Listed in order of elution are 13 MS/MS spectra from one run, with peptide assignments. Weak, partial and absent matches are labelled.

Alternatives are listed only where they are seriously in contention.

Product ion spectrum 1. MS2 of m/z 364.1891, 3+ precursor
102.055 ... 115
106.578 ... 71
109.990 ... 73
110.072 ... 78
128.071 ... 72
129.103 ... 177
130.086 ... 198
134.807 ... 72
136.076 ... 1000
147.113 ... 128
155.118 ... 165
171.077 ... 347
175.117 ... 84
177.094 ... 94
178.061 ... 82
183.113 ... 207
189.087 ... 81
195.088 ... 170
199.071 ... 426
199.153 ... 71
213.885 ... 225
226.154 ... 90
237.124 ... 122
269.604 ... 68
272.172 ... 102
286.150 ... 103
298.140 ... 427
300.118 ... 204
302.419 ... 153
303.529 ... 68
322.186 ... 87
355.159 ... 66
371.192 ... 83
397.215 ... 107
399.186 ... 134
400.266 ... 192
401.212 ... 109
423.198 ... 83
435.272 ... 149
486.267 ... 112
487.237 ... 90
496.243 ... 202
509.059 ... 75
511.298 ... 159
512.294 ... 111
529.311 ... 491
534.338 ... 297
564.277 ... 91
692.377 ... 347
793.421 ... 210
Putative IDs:
- [Delta:H(2)C(2)]-VGDTYERPK (confidence 0.80)
Observed mass: 1089.545 Da
Interpreted peaks: 136.076 -> imm(Y); 529.311 -> y4; 298.140 -> b3; 692.377 -> y5; 793.421 -> y6; 183.113 -> b2; 130.086 -> y1-17; 400.266 -> y3; 129.103 -> y1-18; 155.118 -> a2; 511.298 -> y4-18; 399.186 -> b4; 147.113 -> y1; 102.055 -> imm(E); 397.215 -> y6^2; 286.150 -> internal-ER; 226.154 -> y2-18; 371.192 -> a4

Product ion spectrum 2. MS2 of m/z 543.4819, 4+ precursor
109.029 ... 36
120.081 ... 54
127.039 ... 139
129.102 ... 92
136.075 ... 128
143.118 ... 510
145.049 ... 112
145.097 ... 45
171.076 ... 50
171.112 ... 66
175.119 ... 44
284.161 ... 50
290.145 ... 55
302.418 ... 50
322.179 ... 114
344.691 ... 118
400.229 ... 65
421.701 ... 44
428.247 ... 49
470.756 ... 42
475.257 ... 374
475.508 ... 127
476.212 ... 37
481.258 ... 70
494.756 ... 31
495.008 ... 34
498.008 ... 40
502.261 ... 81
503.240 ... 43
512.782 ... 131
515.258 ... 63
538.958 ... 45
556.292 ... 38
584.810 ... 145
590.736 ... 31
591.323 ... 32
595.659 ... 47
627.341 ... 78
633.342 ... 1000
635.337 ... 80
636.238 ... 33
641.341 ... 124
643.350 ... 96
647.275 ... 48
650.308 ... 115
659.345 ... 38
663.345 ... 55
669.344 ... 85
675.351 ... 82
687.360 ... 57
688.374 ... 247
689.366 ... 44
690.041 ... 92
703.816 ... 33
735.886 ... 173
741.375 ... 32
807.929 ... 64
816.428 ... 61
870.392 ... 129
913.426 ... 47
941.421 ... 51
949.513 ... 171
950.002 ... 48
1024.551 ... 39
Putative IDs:
- VHK[Carbamidomethyl]EC[Carbamidomethyl]C[Carbamidomethyl]HGDLLEC[Carbamidomethyl]ADDR (confidence 0.15)
- VHKEC[Carbamidomethyl]C[Carbamidomethyl]H[Carbamidomethyl]GDLLEC[Carbamidomethyl]ADDR (confidence 0.10)
- VH[Carbamidomethyl]KEC[Carbamidomethyl]C[Carbamidomethyl]HGDLLEC[Carbamidomethyl]ADDR (confidence 0.10)
These differ only in where the modification sits.
Observed mass: 2169.898 Da
Interpreted peaks, taking the likeliest candidate: 290.145 -> y2; 647.275 -> b10^2; 175.119 -> y1; 476.212 -> y4; 703.816 -> b11^2; 636.238 -> y5; 590.736 -> b9^2

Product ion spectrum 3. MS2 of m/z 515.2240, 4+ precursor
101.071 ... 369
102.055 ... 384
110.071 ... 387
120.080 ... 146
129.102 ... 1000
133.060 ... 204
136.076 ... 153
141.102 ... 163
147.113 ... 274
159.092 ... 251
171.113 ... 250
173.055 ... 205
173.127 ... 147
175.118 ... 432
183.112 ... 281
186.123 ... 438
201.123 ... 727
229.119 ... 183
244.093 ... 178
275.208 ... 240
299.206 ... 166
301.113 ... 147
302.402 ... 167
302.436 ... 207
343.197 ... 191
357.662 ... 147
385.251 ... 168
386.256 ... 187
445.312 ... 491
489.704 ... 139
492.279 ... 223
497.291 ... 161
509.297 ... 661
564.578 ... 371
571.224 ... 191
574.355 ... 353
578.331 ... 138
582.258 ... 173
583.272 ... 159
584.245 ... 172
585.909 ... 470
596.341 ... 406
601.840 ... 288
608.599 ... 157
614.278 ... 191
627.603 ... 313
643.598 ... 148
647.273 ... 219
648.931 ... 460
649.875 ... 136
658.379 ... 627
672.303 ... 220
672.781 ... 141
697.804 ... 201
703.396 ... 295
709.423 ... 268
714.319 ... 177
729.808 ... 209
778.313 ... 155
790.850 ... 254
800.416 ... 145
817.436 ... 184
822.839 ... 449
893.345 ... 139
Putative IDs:
- IGDQWDK[Carbamidomethyl]QHDMGHM[Oxidation]MR (confidence 0.25)
- IGDQWDK[Carbamidomethyl]QHDMGHMM[Oxidation]R (confidence 0.20)
- IGDQWDKQH[Carbamidomethyl]DMGHM[Oxidation]MR (confidence 0.20)
These differ only in where the modification sits.
Observed mass: 2056.867 Da
Interpreted peaks, taking the likeliest candidate: 648.931 -> y15^3; 822.839 -> y12^2; 175.118 -> y1; 110.071 -> imm(H); 101.071 -> imm(Q); 790.850 -> y12-64^2; 159.092 -> imm(W); 171.113 -> b2; 672.303 -> y10^2; 647.273 -> y5; 729.808 -> y11^2; 697.804 -> b11-17^2; 571.224 -> y9-17^2; 714.319 -> y6-64; 582.258 -> b5-18; 583.272 -> b9^2; 778.313 -> y6; 301.113 -> internal-GDQ; 893.345 -> y7

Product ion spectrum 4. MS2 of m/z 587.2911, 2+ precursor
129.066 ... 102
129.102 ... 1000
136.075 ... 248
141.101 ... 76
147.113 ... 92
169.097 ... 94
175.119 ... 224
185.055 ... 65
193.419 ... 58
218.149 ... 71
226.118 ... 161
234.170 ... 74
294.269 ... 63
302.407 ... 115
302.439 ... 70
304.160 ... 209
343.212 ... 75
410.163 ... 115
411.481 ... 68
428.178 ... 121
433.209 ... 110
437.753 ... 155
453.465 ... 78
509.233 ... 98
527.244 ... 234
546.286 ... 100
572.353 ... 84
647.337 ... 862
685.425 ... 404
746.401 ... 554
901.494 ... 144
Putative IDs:
- SD[Dehydrated]DKVTLEER (confidence 0.50)
- S[Dehydrated]DDKVTLEER (confidence 0.30)
- SDD[Dehydrated]KVTLEER (confidence 0.10)
These differ only in where the modification sits.
Protein match: Complement C3 (C3, P01024)
Observed mass: 1172.568 Da
Interpreted peaks, taking the likeliest candidate: 647.337 -> y5; 746.401 -> y6; 527.244 -> b5; 175.119 -> y1; 304.160 -> y2; 437.753 -> y7^2; 428.178 -> b4; 410.163 -> b4-18; 433.209 -> y3; 546.286 -> y4; 509.233 -> b5-18; 185.055 -> b2

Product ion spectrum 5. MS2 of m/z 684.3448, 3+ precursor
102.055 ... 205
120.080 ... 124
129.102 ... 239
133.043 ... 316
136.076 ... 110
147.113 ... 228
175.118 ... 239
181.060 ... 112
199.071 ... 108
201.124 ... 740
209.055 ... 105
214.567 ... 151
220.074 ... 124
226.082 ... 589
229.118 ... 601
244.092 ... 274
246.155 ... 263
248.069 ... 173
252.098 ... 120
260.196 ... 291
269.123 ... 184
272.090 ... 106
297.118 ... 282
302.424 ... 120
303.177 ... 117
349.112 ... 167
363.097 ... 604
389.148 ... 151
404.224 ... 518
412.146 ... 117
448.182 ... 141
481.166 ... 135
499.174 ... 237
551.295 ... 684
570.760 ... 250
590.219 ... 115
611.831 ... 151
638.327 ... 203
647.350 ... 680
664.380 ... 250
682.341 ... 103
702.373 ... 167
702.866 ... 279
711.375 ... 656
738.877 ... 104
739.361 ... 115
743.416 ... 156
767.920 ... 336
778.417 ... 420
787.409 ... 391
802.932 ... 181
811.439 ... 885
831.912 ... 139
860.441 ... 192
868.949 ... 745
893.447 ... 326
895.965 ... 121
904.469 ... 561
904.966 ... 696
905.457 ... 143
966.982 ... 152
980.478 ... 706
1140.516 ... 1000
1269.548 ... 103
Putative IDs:
- ENADSLQASLRPH[Carbamidomethyl]ADELK (confidence 0.55)
- ENADSLQASLRPHADE[Carbamidomethyl]LK (confidence 0.10)
- ENADSLQASLRPHAD[Carbamidomethyl]ELK (confidence 0.05)
These differ only in where the modification sits.
Observed mass: 2050.013 Da
Interpreted peaks, taking the likeliest candidate: 811.439 -> y14^2; 868.949 -> y15^2; 904.966 -> y16^2 isotope; 647.350 -> y11^2; 711.375 -> y12^2; 226.082 -> b2-18; 904.469 -> y16^2; 767.920 -> y13^2; 260.196 -> y2; 297.118 -> b3-18; 702.866 -> y12-17^2; 244.092 -> b2; 129.102 -> y1-18; 499.174 -> b5-18; 147.113 -> y1; 102.055 -> a1; 860.441 -> y15-17^2; 802.932 -> y14-17^2; 702.373 -> y12-18^2; 611.831 -> y10^2; 412.146 -> b4-18

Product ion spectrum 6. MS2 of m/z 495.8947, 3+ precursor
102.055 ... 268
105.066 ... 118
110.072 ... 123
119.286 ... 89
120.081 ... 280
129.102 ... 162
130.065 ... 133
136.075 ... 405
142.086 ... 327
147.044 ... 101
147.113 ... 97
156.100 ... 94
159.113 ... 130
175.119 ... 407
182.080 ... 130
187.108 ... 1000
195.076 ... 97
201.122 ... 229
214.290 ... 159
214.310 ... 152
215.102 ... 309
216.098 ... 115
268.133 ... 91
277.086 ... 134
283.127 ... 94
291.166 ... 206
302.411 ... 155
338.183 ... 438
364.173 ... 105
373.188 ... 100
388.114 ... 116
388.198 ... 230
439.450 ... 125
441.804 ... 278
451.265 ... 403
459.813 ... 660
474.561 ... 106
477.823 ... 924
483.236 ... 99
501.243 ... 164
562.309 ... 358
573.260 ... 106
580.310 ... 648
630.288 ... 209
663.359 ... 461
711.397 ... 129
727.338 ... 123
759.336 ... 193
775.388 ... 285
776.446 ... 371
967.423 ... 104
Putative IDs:
- K[Carboxymethyl]WQEEM[Oxidation]ELYR (confidence 0.75)
Observed mass: 1484.662 Da
Interpreted peaks: 580.310 -> y4; 338.183 -> y2; 175.119 -> y1; 136.075 -> imm(Y); 451.265 -> y3; 102.055 -> imm(E); 630.288 -> b4; 759.336 -> b5; 501.243 -> b3; 159.113 -> a1; 727.338 -> y5; 474.561 -> parent-64^3; 364.173 -> y5^2; 967.423 -> y7-18; 373.188 -> b2; 483.236 -> b3-18

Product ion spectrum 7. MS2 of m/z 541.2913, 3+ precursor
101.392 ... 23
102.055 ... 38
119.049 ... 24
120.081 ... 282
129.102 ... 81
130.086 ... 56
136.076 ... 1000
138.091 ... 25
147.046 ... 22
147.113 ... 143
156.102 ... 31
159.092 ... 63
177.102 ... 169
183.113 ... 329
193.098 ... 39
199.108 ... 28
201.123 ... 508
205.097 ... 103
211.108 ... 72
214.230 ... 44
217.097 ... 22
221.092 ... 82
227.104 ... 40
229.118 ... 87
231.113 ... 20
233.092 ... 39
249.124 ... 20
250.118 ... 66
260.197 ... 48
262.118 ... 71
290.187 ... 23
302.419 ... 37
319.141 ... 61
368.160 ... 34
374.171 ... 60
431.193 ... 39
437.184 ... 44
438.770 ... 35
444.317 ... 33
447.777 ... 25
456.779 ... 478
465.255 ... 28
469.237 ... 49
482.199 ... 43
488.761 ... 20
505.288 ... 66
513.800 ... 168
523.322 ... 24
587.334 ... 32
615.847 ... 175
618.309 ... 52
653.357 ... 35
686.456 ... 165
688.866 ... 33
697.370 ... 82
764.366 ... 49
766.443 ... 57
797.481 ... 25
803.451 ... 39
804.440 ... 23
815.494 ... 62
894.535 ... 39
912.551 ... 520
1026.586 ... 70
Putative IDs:
- EVYGFNPEGK[Carbamidomethyl]ALLK (confidence 0.75)
Observed mass: 1620.852 Da
Interpreted peaks: 136.076 -> imm(Y); 912.551 -> y8; 201.123 -> a2; 456.779 -> y8^2; 120.081 -> imm(F); 615.847 -> y11^2; 177.102 -> internal-GF-28; 513.800 -> y9^2; 686.456 -> y6; 147.113 -> y1; 205.097 -> internal-GF; 229.118 -> b2; 221.092 -> internal-YG; 697.370 -> y12^2; 129.102 -> y1-18; 211.108 -> b2-18; 262.118 -> internal-FN; 1026.586 -> y9; 505.288 -> y9-17^2; 815.494 -> y7; 319.141 -> internal-GFN; 374.171 -> b3-18; 130.086 -> y1-17; 469.237 -> internal-PEGK[Carbamidomethyl]; 260.197 -> y2; 227.104 -> internal-PE; 193.098 -> internal-YG-28; 431.193 -> b4-18; 894.535 -> y8-18; 102.055 -> a1; 653.357 -> internal-PEGK[Carbamidomethyl]AL; 368.160 -> internal-YGF; 688.866 -> y12-17^2; 444.317 -> y4; 587.334 -> y10^2; 199.108 -> internal-PE-28; 465.255 -> y12^3; 447.777 -> y8-18^2; 797.481 -> y7-18

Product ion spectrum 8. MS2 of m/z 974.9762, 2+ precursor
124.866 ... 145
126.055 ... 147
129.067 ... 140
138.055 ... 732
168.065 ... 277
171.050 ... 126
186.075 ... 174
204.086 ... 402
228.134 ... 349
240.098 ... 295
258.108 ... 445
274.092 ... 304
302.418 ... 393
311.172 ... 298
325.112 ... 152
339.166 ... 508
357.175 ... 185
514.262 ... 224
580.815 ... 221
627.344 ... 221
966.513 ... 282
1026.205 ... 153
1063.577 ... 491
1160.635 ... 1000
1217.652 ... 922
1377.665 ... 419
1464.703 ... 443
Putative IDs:
- EQVQSC[Carbamidomethyl]GPPPELLN[Ammonia-loss]GNVK (confidence 0.35)
- EQVQSC[Carbamidomethyl]GPPPELLNGN[Ammonia-loss]VK (confidence 0.35)
These differ only in where the modification sits.
Observed mass: 1947.938 Da
Interpreted peaks, taking the likeliest candidate: 1160.635 -> y11; 1217.652 -> y12; 339.166 -> b3-18; 1063.577 -> y10; 258.108 -> b2; 1464.703 -> y14; 1377.665 -> y13; 228.134 -> internal-QV; 240.098 -> b2-18; 966.513 -> y9; 514.262 -> y5; 580.815 -> y11^2; 627.344 -> y6; 357.175 -> b3

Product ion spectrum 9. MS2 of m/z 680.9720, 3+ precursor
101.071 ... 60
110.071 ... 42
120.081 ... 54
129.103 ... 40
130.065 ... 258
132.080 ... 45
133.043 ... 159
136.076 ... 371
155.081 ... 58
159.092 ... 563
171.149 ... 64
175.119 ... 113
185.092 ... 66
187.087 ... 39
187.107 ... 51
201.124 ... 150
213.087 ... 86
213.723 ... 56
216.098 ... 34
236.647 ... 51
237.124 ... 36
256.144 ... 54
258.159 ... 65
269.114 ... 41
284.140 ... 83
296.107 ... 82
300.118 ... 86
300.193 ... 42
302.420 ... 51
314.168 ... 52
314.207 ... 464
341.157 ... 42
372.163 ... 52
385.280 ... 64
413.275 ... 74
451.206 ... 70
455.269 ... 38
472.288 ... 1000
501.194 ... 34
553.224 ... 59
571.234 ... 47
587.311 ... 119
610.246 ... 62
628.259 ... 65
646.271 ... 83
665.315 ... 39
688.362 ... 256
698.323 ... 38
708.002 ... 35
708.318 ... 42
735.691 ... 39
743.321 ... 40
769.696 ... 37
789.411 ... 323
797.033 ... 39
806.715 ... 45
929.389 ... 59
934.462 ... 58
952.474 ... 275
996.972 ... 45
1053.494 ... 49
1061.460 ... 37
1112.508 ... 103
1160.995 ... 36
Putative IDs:
- PDSSTTGPWC[Carbamidomethyl]YTTDPTVR (confidence 0.99)
Mods: carbamidomethylation on C10
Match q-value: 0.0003
Protein match: Prothrombin (F2, P00734)
Observed mass: 2039.894 Da
Interpreted peaks: 472.288 -> y4; 159.092 -> imm(W); 136.076 -> imm(Y); 789.411 -> y7; 952.474 -> y8; 688.362 -> y6; 133.043 -> imm(C(cam)); 201.124 -> internal-TV; 587.311 -> y5; 175.119 -> y1; 1112.508 -> y9; 213.087 -> b2; 300.118 -> b3; 646.271 -> b7; 284.140 -> internal-PW; 185.092 -> a2; 628.259 -> b7-18; 934.462 -> y8-18; 155.081 -> internal-GP; 256.144 -> internal-PW-28; 236.647 -> y4^2; 571.234 -> b6-18; 743.321 -> b8; 698.323 -> y11^2; 501.194 -> internal-GPWC[Carbamidomethyl]

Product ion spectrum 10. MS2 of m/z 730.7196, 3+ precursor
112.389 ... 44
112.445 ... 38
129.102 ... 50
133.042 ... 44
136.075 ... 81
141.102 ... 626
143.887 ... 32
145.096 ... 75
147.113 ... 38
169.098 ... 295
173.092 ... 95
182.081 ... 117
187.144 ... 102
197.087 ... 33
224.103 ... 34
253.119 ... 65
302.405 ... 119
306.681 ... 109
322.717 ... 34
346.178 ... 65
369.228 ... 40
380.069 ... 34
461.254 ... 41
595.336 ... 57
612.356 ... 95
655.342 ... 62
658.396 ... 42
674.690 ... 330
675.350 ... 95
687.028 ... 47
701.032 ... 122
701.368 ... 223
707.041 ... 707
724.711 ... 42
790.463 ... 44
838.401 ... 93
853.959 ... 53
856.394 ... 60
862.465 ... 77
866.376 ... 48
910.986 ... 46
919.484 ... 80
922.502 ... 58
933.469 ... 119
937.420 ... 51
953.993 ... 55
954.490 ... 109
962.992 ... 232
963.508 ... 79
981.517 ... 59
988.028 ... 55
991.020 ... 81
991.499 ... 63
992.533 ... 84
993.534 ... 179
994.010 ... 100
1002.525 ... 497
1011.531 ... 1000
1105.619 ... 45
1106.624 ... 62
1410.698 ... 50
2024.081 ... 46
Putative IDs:
- APPSGGPGFLSIERPDSRPPR (confidence 0.90)
Mods: none
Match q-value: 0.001
Observed mass: 2189.137 Da
Interpreted peaks: 1011.531 -> y19^2; 707.041 -> y20^3; 141.102 -> a2; 1002.525 -> y19-18^2; 674.690 -> y19^3; 169.098 -> b2; 962.992 -> y18^2; 306.681 -> y5^2; 954.490 -> y18-17^2; 612.356 -> y5; 675.350 -> b14-17^2; 919.484 -> y17^2; 963.508 -> y8-17; 862.465 -> y15^2; 655.342 -> y11^2; 595.336 -> y5-17; 953.993 -> y18-18^2; 853.959 -> y15-17^2; 910.986 -> y17-17^2; 724.711 -> parent-18^3; 369.228 -> y3

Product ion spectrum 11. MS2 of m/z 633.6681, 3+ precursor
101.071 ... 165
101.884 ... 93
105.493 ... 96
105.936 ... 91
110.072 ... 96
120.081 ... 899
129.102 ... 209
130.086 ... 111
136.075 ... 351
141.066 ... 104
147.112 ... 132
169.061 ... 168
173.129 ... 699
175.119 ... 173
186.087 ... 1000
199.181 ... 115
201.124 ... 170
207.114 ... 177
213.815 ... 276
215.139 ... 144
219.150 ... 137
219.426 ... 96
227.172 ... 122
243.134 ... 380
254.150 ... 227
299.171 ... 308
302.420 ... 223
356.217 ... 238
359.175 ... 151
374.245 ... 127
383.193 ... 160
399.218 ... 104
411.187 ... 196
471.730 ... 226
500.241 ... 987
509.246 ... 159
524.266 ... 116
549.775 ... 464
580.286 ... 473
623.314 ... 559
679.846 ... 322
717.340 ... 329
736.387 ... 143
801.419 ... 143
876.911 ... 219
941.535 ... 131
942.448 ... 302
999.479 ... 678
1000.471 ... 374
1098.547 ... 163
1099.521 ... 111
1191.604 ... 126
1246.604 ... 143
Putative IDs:
- ANLELIFVGPQHAGNYR (confidence 0.99)
Mods: none
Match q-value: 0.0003
Protein match: Alpha-1B-glycoprotein (A1BG, P04217)
Observed mass: 1897.982 Da
Interpreted peaks: 186.087 -> b2; 500.241 -> y9^2; 120.081 -> imm(F); 999.479 -> y9; 623.314 -> y11^2; 580.286 -> y5; 549.775 -> y10^2; 243.134 -> internal-LE; 136.075 -> imm(Y); 717.340 -> y6; 679.846 -> y12^2; 299.171 -> b3; 942.448 -> y8; 356.217 -> internal-LEL; 254.150 -> internal-VGP; 471.730 -> y8^2; 411.187 -> b4-17; 175.119 -> y1; 169.061 -> b2-17; 101.071 -> imm(Q); 1098.547 -> y10; 509.246 -> y4; 359.175 -> y6^2; 215.139 -> internal-LE-28; 736.387 -> y13^2; 374.245 -> internal-LIF; 524.266 -> b5-17; 110.072 -> imm(H)

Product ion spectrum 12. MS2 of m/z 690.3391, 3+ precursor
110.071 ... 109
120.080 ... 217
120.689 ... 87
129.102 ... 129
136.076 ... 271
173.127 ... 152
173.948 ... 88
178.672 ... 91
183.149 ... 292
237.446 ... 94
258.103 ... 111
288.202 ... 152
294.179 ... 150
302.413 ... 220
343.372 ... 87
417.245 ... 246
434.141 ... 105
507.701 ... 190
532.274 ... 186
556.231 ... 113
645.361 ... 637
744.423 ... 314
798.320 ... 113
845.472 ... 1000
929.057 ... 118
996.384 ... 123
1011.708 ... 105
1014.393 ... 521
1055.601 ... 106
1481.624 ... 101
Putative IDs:
- TDGLHNM[Oxidation]GGDPITVIDEIR (confidence 0.90)
Mods: oxidation on M7
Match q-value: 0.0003
Protein match: Complement factor B (CFB, P00751)
Observed mass: 2067.995 Da
Interpreted peaks: 845.472 -> y7; 645.361 -> y5; 1014.393 -> b10; 744.423 -> y6; 417.245 -> y3; 507.701 -> b10^2; 532.274 -> y4; 288.202 -> y2; 996.384 -> b10-18; 556.231 -> b11^2; 110.071 -> imm(H); 1055.601 -> y9

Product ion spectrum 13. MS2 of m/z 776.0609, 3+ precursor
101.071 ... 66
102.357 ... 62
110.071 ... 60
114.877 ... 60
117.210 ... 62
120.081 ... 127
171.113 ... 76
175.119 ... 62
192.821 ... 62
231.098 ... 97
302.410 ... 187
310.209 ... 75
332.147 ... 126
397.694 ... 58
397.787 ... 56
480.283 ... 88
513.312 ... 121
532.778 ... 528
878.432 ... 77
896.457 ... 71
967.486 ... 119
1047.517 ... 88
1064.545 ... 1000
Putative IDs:
- TETITGFQVDAVPAN[Ammonia-loss]GQTPIQR (confidence 0.25)
- TETITGFQVDAVPANGQ[Ammonia-loss]TPIQR (confidence 0.10)
These differ only in where the modification sits.
Observed mass: 2325.161 Da
Interpreted peaks, taking the likeliest candidate: 1064.545 -> y10; 532.778 -> y10^2; 120.081 -> imm(F); 332.147 -> b3; 513.312 -> y4; 967.486 -> y9; 231.098 -> b2; 1047.517 -> y10-17; 878.432 -> b8; 171.113 -> internal-AV; 896.457 -> y8; 101.071 -> imm(Q); 175.119 -> y1

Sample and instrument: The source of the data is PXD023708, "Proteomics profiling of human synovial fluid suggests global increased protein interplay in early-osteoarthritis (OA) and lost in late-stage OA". The sample was prepared from Homo sapiens. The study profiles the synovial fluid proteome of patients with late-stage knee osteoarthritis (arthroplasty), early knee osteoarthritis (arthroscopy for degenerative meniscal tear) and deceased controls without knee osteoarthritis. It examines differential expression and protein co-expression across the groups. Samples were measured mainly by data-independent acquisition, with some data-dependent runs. Recorded for this sample: material: synovial fluid; clinical group: knee osteoarthritis. Proteolysis: trypsin. Fragmentation was carried out by HCD, with Q Exactive HF-X as the instrument.